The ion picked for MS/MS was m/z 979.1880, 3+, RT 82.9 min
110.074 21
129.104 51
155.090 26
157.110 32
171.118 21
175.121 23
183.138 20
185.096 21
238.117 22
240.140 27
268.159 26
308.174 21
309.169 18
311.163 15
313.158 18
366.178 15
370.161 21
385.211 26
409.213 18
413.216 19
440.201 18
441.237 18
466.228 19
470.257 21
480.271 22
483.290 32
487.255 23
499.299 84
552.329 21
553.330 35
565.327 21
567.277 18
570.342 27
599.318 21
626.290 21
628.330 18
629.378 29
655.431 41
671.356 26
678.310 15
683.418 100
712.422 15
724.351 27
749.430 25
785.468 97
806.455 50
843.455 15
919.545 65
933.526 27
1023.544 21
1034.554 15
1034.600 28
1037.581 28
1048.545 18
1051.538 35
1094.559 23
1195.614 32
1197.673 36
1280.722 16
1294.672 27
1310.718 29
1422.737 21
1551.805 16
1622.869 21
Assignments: immonium H at 110.074 | y1 at 175.121 | y4-NH3 at 385.211 | y5 at 499.299 | y11 2+ at 599.318 | y7 at 749.430 | y8 at 806.455 | y9 at 919.545 | y10 at 1034.554 | b13 at 1310.718
ID: LGSPGLKVVESNEDSLLYDIGHLPGAVR (highly likely)
Modified residues: none
Formula: C130H211N35O42
Calculated mass: 2934.5451 Da
Mass error: -1.0 ppm
Intensity explained: 20%
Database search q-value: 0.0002
Precursor neutral mass: 2934.542 Da

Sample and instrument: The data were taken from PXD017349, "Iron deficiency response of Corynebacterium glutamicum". Taxonomy: Corynebacterium glutamicum ATCC 13032. The protein sample was treated with trypsin for digestion. MS instrument: TripleTOF 6600.